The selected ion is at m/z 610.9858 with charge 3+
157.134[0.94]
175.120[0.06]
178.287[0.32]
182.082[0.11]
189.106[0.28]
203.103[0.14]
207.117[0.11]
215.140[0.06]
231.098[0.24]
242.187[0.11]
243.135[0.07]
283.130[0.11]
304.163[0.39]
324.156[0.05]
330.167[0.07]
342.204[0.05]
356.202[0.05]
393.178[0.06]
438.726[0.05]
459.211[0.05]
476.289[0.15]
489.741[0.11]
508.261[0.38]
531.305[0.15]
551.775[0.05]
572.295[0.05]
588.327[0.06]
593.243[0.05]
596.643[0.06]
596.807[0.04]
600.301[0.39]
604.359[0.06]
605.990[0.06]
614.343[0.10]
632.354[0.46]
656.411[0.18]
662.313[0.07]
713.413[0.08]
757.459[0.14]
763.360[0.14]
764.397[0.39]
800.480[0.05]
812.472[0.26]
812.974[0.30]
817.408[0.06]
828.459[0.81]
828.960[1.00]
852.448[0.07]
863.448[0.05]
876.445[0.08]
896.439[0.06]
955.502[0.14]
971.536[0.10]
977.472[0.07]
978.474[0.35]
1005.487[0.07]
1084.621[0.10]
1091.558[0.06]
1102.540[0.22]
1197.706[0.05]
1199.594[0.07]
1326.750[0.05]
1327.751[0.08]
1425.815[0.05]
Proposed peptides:
#1 RGFAVTPPELTKDDER	99%
Theoretical neutral mass: 1829.9272 Da
Precursor error: +4.6 ppm
Cleavages seen: 9 of 15
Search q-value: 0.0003
From protein: 2,3-bisphosphoglycerate-dependent phosphoglycerate mutase (gpmA, P62709)
Organism: Escherichia coli
Residues the ladder does not order: R1-V5, K12-D14
Annotation:
157.134[0.94] <?>
175.120[0.06] <y1>
178.287[0.32] <?>
182.082[0.11] <?>
189.106[0.28] <?>
203.103[0.14] <?>
207.117[0.11] <?>
215.140[0.06] <?>
231.098[0.24] <?>
242.187[0.11] <?>
243.135[0.07] <?>
283.130[0.11] <?>
304.163[0.39] <y2>
324.156[0.05] <int PPE>
330.167[0.07] <?>
342.204[0.05] <?>
356.202[0.05] <b7-H2O^2+>
393.178[0.06] <?>
438.726[0.05] <y7^2+>
459.211[0.05] <?>
476.289[0.15] <?>
489.741[0.11] <?>
508.261[0.38] <?>
531.305[0.15] <b5>
551.775[0.05] <y9^2+>
572.295[0.05] <?>
588.327[0.06] <?>
593.243[0.05] <?>
596.643[0.06] <?>
596.807[0.04] <?>
600.301[0.39] <y10^2+>
604.359[0.06] <a6>
605.990[0.06] <?>
614.343[0.10] <b6-H2O>
632.354[0.46] <b6>
656.411[0.18] <?>
662.313[0.07] <y5>
713.413[0.08] <?>
757.459[0.14] <?>
763.360[0.14] <y6>
764.397[0.39] <b14^2+>
800.480[0.05] <?>
812.472[0.26] <?>
812.974[0.30] <?>
817.408[0.06] <?>
828.459[0.81] <?>
828.960[1.00] <?>
852.448[0.07] <?>
863.448[0.05] <?>
876.445[0.08] <y7>
896.439[0.06] <?>
955.502[0.14] <b9>
971.536[0.10] <?>
977.472[0.07] <?>
978.474[0.35] <?>
1005.487[0.07] <y8>
1084.621[0.10] <?>
1091.558[0.06] <?>
1102.540[0.22] <y9>
1197.706[0.05] <?>
1199.594[0.07] <y10>
1326.750[0.05] <?>
1327.751[0.08] <?>
1425.815[0.05] <?>

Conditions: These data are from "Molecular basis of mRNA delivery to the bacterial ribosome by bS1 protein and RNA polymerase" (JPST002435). Biological source: Escherichia coli. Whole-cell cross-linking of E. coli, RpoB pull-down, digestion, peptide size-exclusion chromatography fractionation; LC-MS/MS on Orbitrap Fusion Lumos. Experimental condition: fraction: peptide SEC fraction 10. Proteolytic enzyme: trypsin. Spectra from Orbitrap Fusion Lumos, fragmentation method HCD.